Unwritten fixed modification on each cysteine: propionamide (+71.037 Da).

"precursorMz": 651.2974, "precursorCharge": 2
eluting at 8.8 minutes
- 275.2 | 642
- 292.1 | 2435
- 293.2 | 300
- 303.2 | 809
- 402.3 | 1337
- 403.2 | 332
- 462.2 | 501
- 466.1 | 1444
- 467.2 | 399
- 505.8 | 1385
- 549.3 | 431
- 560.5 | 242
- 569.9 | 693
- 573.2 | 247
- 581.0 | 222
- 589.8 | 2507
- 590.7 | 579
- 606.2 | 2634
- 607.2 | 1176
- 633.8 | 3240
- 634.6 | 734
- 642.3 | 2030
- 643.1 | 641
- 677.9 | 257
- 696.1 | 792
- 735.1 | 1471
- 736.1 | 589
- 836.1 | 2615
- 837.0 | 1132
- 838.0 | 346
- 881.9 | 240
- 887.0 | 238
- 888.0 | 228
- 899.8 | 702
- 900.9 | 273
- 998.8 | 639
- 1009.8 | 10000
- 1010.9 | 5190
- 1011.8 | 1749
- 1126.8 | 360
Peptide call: YQCTEGFVQR (confidence 99%)
PTMs: only the fixed ones; Chemical formula: C56H84N16O18S; Theoretical neutral mass: 1300.5870 Da; Share of listed intensity explained: 41%; Bond coverage: 6 of 9; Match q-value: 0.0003; Protein match: Aggrecan core protein (ACAN, P16112); Residues: 2474-2483; Taxon: Homo sapiens; Precursor neutral mass: 1300.580 Da; Stretches of unproven order: T4-E5, G6-F7, Q9-R10
Peak annotations: y5 606.2 | y7 836.1 | b2 292.1 | precursor-H2O 2+ 642.3 | b6-H2O or y6 735.1 | b3 466.1 | y8 2+ 505.8 | y3 402.3 | y5 isotope 607.2 | y7 isotope 837.0 | y2 303.2 | b5 696.1 | y9 2+ 569.9 | b2-NH3 275.2 | b3 isotope 467.2 | y3 isotope 403.2

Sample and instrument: The sample analysed here came from Homo sapiens. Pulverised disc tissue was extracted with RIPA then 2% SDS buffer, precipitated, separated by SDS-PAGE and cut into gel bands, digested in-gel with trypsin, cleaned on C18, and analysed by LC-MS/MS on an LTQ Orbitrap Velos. Sample conditions: clinical group: normal disc. The sample was digested using trypsin. Acquisition details: instrument LTQ Orbitrap Velos, fragmentation CID. Fragments were measured at unit resolution, so match them within 0.5 m/z.